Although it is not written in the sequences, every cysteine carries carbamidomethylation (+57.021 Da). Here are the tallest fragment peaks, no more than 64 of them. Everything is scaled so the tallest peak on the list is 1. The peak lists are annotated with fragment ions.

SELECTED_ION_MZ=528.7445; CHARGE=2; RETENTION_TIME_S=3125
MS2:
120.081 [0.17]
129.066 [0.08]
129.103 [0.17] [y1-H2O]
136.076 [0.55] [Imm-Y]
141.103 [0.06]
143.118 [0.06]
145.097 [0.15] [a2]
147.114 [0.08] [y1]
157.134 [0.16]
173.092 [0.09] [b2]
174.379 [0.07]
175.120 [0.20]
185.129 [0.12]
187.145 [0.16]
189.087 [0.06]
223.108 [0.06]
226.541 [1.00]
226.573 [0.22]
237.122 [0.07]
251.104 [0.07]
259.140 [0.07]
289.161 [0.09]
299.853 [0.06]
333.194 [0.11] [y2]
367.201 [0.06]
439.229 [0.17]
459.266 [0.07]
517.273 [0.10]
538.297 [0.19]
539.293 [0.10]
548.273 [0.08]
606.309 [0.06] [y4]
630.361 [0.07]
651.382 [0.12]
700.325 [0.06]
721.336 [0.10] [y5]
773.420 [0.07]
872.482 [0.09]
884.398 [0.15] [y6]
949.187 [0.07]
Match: ATYDLCWK
Chance of being right: 99%
Not ruled out: nothing close
Theoretical neutral mass: 1055.4746 Da; Mass error: -0.2 ppm; Share of listed intensity explained: 27%; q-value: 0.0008; Observed mass: 1055.474 Da

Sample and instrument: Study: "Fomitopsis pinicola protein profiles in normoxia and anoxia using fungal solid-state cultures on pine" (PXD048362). This one is from Fomitopsis pinicola. The proteins had been digested by trypsin. The instrument in this experiment was Orbitrap Exploris 480.